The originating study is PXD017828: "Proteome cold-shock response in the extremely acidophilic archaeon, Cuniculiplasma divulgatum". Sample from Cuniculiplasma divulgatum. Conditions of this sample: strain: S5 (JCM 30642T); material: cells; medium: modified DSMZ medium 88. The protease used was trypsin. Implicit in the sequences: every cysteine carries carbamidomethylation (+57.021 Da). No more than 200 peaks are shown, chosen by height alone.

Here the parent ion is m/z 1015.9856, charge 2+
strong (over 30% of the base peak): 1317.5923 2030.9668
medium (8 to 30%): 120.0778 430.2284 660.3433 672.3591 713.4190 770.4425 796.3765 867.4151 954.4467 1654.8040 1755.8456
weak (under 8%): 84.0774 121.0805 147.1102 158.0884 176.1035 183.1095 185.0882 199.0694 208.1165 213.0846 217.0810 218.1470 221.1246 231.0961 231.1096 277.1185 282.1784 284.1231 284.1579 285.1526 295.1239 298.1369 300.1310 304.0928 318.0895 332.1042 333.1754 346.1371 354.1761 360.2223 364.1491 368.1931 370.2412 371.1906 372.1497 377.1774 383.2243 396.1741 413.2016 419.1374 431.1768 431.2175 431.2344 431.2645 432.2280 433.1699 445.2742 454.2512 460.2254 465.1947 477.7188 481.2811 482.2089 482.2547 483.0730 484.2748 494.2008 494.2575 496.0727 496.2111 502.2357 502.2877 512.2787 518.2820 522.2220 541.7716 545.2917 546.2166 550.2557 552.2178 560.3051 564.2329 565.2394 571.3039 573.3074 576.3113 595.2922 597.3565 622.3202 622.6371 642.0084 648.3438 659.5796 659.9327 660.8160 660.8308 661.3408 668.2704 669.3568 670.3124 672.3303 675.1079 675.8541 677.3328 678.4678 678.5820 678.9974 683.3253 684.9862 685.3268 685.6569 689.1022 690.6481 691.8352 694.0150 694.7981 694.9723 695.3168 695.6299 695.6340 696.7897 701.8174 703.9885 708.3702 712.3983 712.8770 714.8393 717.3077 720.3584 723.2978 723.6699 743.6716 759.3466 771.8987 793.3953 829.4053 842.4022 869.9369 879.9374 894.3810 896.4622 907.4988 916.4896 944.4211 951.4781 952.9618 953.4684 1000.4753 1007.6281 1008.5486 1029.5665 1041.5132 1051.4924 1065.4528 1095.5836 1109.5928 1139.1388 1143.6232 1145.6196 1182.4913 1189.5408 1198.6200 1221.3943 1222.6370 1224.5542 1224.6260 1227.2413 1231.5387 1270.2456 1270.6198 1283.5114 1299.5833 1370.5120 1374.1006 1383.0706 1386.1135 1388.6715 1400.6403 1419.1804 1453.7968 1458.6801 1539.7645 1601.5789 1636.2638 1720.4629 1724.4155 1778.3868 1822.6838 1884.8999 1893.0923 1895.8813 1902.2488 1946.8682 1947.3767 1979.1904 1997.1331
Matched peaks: 2030.9668 [prec] | 1755.8456 [y16] | 660.3433 [y12-H2O 2+] | 1654.8040 [y15] | 120.0778 [Imm-F] | 770.4425 [y7] | 1539.7645 [y14] | 147.1102 [y1] | 712.8770 [y13 2+] | 1224.6260 [y11] | 907.4988 [y8] | 377.1774 [b4] | 669.3568 [y12 2+] | 1095.5836 [y10] | 121.0805 [Imm-F iso1] | 560.3051 [y5] | 364.1491 [internal FTD] | 431.2645 [y4] | 431.2175 [internal LEST] | 1008.5486 [y9] | 360.2223 [y3] | 431.1768 [internal DDSL]
Proposed peptide: GAFTDDSLESTHPIEANVK
Confidence: 0.99
Mods: none
Theoretical neutral mass: 2029.9593 Da
Precursor neutral mass: 2029.957 Da
Order not fixed by the main ion series: G1-F3, P13-I14, N17-V18